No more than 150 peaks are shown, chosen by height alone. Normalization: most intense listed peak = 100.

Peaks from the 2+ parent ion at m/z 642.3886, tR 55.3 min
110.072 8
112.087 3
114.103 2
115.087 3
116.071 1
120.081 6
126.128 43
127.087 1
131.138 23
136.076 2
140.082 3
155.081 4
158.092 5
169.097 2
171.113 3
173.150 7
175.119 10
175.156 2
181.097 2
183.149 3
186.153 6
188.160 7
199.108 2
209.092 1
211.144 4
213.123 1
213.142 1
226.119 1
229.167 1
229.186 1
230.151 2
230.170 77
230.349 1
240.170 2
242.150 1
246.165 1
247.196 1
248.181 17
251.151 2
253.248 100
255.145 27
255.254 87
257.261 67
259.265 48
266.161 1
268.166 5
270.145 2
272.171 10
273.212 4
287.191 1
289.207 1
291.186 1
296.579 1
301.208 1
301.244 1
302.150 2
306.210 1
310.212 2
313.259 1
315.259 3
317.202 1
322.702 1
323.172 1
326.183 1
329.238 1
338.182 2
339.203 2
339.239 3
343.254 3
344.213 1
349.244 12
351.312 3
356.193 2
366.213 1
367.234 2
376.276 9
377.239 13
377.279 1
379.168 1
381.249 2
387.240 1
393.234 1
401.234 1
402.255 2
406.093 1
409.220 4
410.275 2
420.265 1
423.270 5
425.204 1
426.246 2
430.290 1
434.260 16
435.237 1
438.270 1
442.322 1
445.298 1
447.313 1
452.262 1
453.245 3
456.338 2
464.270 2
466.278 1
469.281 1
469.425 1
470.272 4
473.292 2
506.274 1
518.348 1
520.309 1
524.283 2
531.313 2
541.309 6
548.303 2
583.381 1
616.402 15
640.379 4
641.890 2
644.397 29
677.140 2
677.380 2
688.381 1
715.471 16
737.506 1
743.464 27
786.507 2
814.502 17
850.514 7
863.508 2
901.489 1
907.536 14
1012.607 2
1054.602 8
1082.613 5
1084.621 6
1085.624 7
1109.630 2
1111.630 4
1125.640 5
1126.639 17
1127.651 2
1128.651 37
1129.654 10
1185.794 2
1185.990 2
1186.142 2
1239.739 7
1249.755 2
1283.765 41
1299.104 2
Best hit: [+229.1629]-FGPLVAPTPR
Certainty: very high, 99%
Elemental formula: C58[13C]4H99N14[15N]O14 | Theoretical neutral mass: 1282.7600 Da | Matched intensity: 42% | Cleavages seen: 8 of 9 | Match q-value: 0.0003 | Protein: Proteasome regulatory particle subunit RPN11 (KIW84_050903, A0A9D4WMK4) | Protein positions: 289-298 | Measured neutral mass: 1282.763 Da | Order taken from the database: P7-T8
Fragment ions: y1+ = 175.119, y2+ = 272.171, y4+ = 470.272, y5+ = 541.309, y6+ = 640.379, y8+ = 850.514, y9+ = 907.536, b1+ = 377.239, b2+ = 434.260, b3+ = 531.313, b4+ = 644.397, b5+ = 743.464, b6+ = 814.502, b8+ = 1012.607, y1-NH3+ = 158.092, y2-NH3+ = 255.145, y3-NH3+ = 356.193, y4-H2O+ = 452.262, y4-NH3+ = 453.245, y5-NH3+ = 524.283, a1+ = 349.244, a4+ = 616.402, a5+ = 715.471, a6+ = 786.507, precursor+ = 1283.765, internal GPL = 268.166, internal APT = 270.145, internal PLV = 310.212, internal GPLV = 367.234, internal PLVA = 381.249, imm R-NH3 = 112.087, imm F = 120.081, tag ion = 230.170, reporter = 126.128, reporter = 131.138

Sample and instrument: The sample analysed here came from Lathyrus oleraceus subsp. oleraceus. Recorded for this sample: material: seed protein isolate. The peptides come from proteins digested with trypsin. Acquisition was done on Q Exactive.